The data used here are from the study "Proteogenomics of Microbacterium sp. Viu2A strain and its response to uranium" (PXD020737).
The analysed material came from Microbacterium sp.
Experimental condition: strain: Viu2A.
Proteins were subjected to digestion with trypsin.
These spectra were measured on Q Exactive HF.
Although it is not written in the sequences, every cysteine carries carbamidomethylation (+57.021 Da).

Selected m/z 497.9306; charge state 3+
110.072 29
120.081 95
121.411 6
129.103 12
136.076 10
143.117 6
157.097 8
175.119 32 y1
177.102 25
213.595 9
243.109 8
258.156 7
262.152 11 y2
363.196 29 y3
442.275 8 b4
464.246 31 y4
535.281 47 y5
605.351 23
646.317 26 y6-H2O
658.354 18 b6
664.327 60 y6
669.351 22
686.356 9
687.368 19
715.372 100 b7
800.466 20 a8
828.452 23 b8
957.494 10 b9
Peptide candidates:
  SRVVTDGIEATTSR, probability 0.99
Modifications: none; Elemental formula: C60H106N20O24; Theoretical neutral mass: 1490.7689 Da; Precursor mass error: +0.7 ppm; Backbone bonds with an ion: 9 of 13; Observed mass: 1490.770 Da; Order not fixed by the main ion series: S1-V4, T5-D6